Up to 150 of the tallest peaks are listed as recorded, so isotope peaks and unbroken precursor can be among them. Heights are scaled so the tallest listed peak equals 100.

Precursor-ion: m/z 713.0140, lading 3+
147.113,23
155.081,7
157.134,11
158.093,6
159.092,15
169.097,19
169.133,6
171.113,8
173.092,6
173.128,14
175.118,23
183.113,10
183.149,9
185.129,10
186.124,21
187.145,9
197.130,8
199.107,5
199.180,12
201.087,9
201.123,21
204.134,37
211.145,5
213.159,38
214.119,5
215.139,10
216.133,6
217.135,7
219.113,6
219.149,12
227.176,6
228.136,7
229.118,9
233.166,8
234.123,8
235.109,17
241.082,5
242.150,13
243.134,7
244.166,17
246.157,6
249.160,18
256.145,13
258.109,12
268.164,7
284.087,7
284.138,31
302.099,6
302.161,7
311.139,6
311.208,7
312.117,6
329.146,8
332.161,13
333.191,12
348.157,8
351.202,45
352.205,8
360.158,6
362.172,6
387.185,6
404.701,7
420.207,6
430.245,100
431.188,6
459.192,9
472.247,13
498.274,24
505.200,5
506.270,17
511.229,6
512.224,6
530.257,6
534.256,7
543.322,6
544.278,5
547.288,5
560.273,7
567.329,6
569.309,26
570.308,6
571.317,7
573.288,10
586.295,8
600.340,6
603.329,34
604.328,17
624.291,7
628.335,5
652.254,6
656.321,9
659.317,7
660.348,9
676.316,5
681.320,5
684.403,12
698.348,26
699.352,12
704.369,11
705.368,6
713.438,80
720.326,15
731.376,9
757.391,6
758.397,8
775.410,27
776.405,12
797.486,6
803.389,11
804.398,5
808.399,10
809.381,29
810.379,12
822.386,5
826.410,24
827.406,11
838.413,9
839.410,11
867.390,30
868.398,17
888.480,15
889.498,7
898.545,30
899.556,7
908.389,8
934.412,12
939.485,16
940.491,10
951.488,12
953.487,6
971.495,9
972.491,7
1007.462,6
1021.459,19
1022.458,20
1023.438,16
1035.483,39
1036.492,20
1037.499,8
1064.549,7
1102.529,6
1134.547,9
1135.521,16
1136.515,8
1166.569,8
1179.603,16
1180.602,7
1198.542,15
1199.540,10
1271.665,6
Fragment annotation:
ion	m/z
y1 +K	147.113
y2 +G	204.134
y3 +F	351.202
y4 +F	498.274
y5 +A	569.309
y6 +E	698.348
y7 +Q	826.410
y8 +L	939.485
b2 +SK	216.133
b5 +LED	573.288
b6 +M[Oxidation]	720.326
b7 +F	867.390
b9 +PA	1035.483
b10 +Y	1198.542
b11²⁺ +L	656.321
y2-H2O	186.124
y3-H2O	333.191
y6-NH3	681.320
y7-H2O	808.399
y7-NH3	809.381
y7-H2O²⁺	404.701
b2-NH3	199.107
b3-H2O	311.208
b7-CH4SO	803.389
b10-CH4SO	1134.547
QEA internal	329.146
PAY internal	332.161
EAF internal	348.157
LEDM[Oxidation] internal	505.200
YLQE internal	534.256
y3 M+1	352.205
y5 M+1	570.308
y6 M+1	699.352
b7-CH4SO M+1	804.398
y7-NH3 M+1	810.379
b7 M+1	868.398
y8 M+1	940.491
b9 M+1	1036.492
b9 M+2	1037.499
b10 M+1	1199.540
Top hit: SKLEDM[Oxidation]FPAYLQEAFFGK 0.99
Calculated mass: 2136.0238 Da
Matched intensity: 32%
Bond coverage: 13 of 17
Organism: Homo sapiens

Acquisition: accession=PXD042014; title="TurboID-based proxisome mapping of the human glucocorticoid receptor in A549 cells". Species of origin: Homo sapiens. The proteins had been digested by trypsin. MS2 spectra: HCD, acquired on Q Exactive HF.